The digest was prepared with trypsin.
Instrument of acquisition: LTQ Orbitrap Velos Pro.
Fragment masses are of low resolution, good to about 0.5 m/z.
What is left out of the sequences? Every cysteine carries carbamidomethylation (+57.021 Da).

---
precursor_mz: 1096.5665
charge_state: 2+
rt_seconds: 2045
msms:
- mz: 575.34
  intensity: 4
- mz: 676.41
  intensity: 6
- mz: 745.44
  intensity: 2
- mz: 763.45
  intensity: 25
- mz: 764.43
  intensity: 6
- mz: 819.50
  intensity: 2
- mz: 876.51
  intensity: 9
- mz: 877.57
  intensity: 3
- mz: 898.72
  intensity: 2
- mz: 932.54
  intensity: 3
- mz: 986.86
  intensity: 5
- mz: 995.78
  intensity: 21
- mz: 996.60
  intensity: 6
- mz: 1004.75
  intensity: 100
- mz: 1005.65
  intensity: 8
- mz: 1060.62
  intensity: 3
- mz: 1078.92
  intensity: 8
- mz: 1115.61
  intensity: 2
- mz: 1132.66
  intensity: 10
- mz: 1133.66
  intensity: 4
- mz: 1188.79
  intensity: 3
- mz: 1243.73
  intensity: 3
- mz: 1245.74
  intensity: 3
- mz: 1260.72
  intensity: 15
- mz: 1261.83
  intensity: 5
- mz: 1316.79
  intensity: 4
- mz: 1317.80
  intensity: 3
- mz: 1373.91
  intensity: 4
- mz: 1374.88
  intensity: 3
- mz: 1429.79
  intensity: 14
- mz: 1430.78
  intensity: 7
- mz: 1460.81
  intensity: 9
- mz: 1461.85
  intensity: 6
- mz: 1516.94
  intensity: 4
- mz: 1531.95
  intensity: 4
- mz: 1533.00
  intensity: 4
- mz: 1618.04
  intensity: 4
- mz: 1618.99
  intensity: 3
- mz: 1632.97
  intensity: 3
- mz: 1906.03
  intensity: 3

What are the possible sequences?
AIPDYTASLQQQISTGTEIR
Probability: 99%

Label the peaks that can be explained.
575.34 y5, 676.41 y6, 763.45 y7, 876.51 y8, 1132.66 y10, 1260.72 y11, 1373.91 y12, 1460.81 y13, 1531.95 y14, 1632.97 y15, 898.72 y16²⁺, 819.50 b8, 932.54 b9, 1060.62 b10, 1188.79 b11, 1316.79 b12, 1429.79 b13, 1516.94 b14, 1618.04 b15, 745.44 y7-H2O, 1115.61 y10-NH3, 1243.73 y11-NH3, 995.78 y18-H2O²⁺, 1004.75 y18²⁺ or y9, 764.43 y7 13C, 877.57 y8 13C, 1133.66 y10 13C, 1261.83 y11 13C, 1317.80 b12 13C, 1374.88 y12 13C, 1430.78 b13 13C, 1461.85 y13 13C, 1533.00 y14 13C, 1618.99 b15 13C